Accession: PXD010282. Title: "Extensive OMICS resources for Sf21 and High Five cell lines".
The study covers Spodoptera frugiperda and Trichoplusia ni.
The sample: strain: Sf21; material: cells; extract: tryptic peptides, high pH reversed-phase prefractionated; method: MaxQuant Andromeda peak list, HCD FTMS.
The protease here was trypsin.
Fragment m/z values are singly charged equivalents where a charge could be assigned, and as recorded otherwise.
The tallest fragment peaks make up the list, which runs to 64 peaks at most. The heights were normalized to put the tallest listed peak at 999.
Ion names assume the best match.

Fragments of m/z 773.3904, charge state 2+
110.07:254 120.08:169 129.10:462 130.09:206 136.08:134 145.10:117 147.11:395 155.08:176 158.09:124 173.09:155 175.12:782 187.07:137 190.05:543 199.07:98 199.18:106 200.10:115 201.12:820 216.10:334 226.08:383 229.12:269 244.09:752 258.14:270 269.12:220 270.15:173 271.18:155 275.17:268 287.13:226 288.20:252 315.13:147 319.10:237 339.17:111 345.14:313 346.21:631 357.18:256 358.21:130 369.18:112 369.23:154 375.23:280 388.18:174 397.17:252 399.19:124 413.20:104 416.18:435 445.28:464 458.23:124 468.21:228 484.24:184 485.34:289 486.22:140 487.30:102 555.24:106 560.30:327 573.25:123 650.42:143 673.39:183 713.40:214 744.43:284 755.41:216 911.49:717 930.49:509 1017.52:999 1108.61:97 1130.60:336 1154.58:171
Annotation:
y1-18 129.10
y1-17 130.09
a2 145.10
y1 147.11
b2-18 155.08
b2 173.09
y2-17 258.14
b3-18 269.12
y2 275.17
b3 287.13
internal NEL-18 339.17
internal TNE 345.14
y3 346.21
internal NEL 357.18
a4 388.18
b4 416.18
y4 445.28
internal TNEL 458.23
y5 560.30
y6 673.39
y7 744.43
y9 930.49
y10 1017.52
y11 1130.60
Ranked matches:
1) ATNELSGEALDVAQK (0.99)
Modified residues: none
Formula: C64H108N18O26
Intensity explained: 44%
Bonds covered: 12 of 14
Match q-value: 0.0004
Measured neutral mass: 1544.766 Da
Residues whose order the peaks leave open: A1-T2, G7-E8